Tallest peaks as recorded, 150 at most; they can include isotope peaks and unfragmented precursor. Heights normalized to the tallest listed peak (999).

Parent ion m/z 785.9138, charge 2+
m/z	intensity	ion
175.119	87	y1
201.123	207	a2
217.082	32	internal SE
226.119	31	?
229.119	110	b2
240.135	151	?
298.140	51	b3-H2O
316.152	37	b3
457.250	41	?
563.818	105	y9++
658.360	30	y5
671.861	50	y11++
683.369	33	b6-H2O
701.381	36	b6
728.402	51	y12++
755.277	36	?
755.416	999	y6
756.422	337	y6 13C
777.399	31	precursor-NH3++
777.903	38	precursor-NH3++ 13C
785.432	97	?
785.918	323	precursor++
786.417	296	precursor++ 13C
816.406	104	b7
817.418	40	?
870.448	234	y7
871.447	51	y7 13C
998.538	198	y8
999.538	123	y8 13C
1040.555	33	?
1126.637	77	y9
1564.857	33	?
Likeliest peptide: DLSEKKDPNQQLR
Confidence: secure, 99%
PTMs: none | Formula: C65H111N21O24 | Calculated monoisotopic mass: 1569.8111 Da | Error: +1.2 ppm | Intensity explained: 89% | Protein: Golgi membrane protein 1 (GOLM1, F7ATS5) | Residues: 205-217 | Species: Equus caballus | Order taken from the database: N9-L12

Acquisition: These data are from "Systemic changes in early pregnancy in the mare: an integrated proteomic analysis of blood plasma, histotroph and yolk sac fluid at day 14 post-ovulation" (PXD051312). Taxonomy: Equus caballus. Digestion enzyme: trypsin. Peptide fragmentation: HCD.